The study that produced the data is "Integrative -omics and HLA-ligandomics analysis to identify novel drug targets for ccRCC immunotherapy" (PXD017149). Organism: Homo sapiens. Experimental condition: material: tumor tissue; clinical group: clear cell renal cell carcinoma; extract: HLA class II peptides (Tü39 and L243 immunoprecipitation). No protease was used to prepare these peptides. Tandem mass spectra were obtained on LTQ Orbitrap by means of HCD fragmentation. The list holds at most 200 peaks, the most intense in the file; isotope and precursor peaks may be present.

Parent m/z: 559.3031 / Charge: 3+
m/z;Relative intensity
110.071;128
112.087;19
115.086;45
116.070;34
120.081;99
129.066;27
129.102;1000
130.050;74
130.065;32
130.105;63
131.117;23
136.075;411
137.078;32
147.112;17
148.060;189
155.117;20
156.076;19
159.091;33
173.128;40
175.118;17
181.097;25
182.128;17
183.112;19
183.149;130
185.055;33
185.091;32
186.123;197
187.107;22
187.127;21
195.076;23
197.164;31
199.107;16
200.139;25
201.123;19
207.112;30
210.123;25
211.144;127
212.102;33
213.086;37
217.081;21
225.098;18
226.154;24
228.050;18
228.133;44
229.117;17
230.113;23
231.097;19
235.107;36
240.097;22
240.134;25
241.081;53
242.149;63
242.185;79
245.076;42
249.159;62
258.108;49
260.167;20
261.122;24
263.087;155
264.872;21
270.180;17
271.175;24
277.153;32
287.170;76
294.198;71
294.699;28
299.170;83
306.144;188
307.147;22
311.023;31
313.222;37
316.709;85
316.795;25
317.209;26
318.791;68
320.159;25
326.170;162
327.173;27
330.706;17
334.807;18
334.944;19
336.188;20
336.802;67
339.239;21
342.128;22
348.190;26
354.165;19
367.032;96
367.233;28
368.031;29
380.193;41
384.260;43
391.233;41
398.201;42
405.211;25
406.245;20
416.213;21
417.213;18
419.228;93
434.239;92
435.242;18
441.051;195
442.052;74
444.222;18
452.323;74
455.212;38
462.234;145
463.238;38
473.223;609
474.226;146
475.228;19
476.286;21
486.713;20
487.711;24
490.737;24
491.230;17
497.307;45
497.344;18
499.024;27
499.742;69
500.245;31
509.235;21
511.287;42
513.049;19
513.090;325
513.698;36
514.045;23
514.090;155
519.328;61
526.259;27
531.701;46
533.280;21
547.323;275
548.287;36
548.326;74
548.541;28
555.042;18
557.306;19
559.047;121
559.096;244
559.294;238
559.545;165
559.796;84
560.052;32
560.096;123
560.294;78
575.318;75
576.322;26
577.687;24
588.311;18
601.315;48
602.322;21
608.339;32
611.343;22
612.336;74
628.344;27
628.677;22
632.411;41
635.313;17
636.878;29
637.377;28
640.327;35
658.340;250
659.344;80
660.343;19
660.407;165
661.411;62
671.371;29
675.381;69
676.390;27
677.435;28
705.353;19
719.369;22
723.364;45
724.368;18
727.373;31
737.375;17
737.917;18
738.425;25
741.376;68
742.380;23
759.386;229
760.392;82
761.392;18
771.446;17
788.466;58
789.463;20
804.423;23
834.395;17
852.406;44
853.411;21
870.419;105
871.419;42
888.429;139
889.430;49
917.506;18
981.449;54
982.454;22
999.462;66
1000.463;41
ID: IKAAYLQETGKPLDE
Chance of being right: 0.99
Also possible: none in contention
Elemental formula: C75H122N18O25; Monoisotopic mass: 1674.8829 Da; Intensity explained: 40%; Cleavages seen: 12 of 14; Protein match: Annexin A1 (ANXA1, P04083); Stretches of unproven order: I1-K2, P12-L13
Peak labels:
- 473.223: y4
- 136.075: imm(Y)
- 547.323: b5
- 658.340: y6
- 759.386: y7
- 148.060: y1
- 306.144: int AAY
- 660.407: b6
- 326.170: int PLD
- 263.087: y2
- 474.226: y4 iso1
- 888.429: y8
- 870.419: y8-H2O
- 419.228: int AAYL
- 434.239: int KAAY
- 760.392: y7 iso1
- 659.344: y6 iso1
- 242.185: b2
- 287.170: int TGK
- 548.326: b5 iso1
- 130.050: y1-H2O
- 499.742: y9-H2O++
- 741.376: y7-H2O
- 999.462: y9-NH3
- 661.411: b6 iso1
- 519.328: a5
- 788.466: b7
- 889.430: y8 iso1
- 601.315: y5
- 384.260: b4
- 871.419: y8-H2O iso1
- 245.076: y2-H2O
- 1000.463: y9-NH3 iso1
- 380.193: y7++
- 632.411: a6
- 455.212: y4-H2O
- 313.222: b3
- 640.327: y6-H2O
- 137.078: imm(Y) iso1
- 500.245: y9-H2O++ iso1
- 367.233: b4-NH3
- 327.173: int PLD iso1
- 348.190: int AYL
- 405.211: int YLQ
- 271.175: int KAA
- 742.380: y7-H2O iso1
- 307.147: int AAY iso1
- 602.322: y5 iso1
- 339.239: int KPL
- 416.213: int ETGK
- 789.463: b7 iso1
- 660.343: y6 iso2
- 475.228: y4 iso2
- 761.392: y7 iso2
- 917.506: b8
- 435.242: int KAAY iso1
- 330.706: b6++